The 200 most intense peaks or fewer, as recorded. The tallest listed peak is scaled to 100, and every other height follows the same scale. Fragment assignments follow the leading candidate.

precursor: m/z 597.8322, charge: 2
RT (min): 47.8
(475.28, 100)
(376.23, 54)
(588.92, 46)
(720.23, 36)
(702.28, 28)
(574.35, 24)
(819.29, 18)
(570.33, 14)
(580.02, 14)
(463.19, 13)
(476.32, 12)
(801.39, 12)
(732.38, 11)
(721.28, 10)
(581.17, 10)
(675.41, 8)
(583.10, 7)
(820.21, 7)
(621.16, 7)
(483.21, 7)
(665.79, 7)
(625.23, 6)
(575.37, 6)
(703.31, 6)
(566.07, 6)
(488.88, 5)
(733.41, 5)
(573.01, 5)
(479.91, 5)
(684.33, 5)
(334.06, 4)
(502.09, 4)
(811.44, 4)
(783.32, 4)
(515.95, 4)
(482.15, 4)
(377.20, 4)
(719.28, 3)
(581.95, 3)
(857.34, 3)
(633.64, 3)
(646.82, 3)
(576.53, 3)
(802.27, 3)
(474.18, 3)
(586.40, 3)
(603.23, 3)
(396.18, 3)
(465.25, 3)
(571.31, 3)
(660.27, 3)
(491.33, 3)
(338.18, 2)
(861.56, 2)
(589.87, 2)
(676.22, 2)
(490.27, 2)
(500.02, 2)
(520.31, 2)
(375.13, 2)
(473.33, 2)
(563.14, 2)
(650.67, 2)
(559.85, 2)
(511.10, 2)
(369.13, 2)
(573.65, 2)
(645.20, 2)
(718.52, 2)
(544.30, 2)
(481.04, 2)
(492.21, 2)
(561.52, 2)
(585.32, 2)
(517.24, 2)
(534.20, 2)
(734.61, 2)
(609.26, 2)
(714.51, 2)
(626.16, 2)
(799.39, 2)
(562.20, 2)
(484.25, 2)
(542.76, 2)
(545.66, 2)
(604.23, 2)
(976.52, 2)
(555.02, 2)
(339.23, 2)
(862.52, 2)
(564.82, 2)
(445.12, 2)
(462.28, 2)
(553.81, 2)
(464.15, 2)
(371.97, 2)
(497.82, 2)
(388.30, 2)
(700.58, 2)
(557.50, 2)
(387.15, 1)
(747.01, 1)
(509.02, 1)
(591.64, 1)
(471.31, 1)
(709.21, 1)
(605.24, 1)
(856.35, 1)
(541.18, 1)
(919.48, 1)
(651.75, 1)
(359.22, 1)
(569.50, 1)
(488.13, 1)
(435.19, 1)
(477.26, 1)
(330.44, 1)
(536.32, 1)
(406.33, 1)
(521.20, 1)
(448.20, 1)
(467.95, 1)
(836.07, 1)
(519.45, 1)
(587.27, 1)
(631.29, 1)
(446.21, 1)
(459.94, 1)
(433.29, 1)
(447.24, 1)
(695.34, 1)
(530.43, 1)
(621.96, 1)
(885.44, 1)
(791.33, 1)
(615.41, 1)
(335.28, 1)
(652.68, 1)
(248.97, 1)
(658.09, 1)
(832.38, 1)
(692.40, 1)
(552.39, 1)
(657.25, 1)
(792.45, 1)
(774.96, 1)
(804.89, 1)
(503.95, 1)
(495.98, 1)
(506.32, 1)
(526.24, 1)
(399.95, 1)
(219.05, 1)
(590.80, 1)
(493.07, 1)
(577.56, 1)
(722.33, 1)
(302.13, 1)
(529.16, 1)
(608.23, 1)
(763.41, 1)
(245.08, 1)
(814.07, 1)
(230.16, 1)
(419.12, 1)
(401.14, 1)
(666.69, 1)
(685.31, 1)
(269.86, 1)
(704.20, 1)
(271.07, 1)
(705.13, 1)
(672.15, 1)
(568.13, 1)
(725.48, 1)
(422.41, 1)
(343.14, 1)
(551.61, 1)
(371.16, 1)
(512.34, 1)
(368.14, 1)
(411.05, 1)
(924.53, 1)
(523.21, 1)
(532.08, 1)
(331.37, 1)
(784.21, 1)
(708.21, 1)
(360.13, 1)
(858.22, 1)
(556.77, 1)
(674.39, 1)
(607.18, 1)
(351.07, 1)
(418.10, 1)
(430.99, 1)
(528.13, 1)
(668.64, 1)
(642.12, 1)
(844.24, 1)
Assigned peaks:
y1+ +K(tmt) 376.23
y2+ +V 475.28
y3+ +V 574.35
y4+ +T 675.41
y5+ +G 732.38
y6+ +E 861.56
b3+ +FAD 334.06
b4+ +E 463.19
b6+ +GT 621.16
b7+ +V 720.23
b8+ +V 819.29
b5-H2O+ 502.09
b6-H2O+ 603.23
b7-H2O+ 702.28
b8-H2O+ 801.39
p-H2O++ 588.92
y1+ 13C 377.20
b4+ 13C 464.15
y2+ 13C 476.32
y3+ 13C 575.37
b6+ 13C 621.96
y4+ 13C 676.22
b7-H2O+ 13C 703.31
b7+ 13C 721.28
y5+ 13C 733.41
b8-H2O+ 13C 802.27
b8+ 13C 820.21
y6+ 13C 862.52
Peptide candidates:
1. FADEGTVVK(tmt) (confidence 0.99)
Mods: a TMT 6/10/11-plex tag on K9
Molecular formula: C51[13C]4H88N11[15N]O17
Cleavages seen: 6 of 8
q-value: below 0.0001
Taxon: Homo sapiens

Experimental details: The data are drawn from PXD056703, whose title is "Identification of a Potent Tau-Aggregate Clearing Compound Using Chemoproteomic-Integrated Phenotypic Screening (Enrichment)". Source organism: Homo sapiens. Sample details: strain: SH-SY5Y; material: cell lysate; extract: streptavidin enrichment of probe-labelled proteins. Digestion enzyme: trypsin. Acquisition: CID on Orbitrap Fusion Lumos. Fragment m/z values are accurate only to about 0.5.